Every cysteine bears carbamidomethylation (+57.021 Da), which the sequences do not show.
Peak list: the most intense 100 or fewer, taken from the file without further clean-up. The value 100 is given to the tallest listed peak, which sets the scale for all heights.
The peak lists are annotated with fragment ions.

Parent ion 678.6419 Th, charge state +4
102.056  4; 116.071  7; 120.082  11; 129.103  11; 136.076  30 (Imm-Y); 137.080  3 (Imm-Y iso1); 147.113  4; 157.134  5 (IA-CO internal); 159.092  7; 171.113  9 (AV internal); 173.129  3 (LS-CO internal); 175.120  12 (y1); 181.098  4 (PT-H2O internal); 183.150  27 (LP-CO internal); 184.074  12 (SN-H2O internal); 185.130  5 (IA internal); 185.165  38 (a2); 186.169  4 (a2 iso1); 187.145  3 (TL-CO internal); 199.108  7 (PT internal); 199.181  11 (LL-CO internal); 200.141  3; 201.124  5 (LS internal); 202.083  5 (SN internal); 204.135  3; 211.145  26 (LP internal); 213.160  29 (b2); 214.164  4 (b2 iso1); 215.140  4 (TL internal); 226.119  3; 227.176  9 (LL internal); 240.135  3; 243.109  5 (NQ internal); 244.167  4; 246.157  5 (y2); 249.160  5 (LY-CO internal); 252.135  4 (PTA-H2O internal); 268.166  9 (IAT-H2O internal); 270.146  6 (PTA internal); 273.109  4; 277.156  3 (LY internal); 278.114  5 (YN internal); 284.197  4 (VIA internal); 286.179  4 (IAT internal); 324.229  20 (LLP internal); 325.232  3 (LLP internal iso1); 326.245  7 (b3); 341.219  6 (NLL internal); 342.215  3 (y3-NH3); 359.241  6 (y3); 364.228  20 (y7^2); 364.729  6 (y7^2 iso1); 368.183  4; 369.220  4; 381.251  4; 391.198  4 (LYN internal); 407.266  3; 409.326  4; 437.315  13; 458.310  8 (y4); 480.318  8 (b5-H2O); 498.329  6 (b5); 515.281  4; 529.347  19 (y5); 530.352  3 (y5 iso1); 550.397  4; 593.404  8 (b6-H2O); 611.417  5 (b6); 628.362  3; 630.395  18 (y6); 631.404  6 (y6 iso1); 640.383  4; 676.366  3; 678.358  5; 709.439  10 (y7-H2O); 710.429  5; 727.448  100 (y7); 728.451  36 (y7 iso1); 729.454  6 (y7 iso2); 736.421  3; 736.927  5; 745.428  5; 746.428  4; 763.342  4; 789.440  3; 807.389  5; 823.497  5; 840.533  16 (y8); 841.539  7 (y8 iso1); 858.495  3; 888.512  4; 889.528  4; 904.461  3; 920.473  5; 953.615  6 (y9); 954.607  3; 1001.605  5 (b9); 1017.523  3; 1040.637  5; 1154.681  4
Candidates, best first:
  LVIATLYNLLSNNQNSLLPTAVLAR	high
Modifications: none; Calculated mass: 2710.5382 Da; Mass error: +0.1 ppm; Species: Neurospora crassa; Neutral mass: 2710.538 Da; Residues the ladder does not order: L1-V2, A4-T5, Y7-L9, L10-S16

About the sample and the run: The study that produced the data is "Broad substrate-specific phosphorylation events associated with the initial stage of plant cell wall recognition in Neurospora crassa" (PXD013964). Source species: Neurospora crassa. The sample: strain: FGSC 2489; genotype: wild type; medium: Vogel's salts, pre-grown on 2% sucrose; treatment: cellobiose; dose: 0.5%; time: 2 minute. Cleaved with trypsin. Instrument: Q Exactive.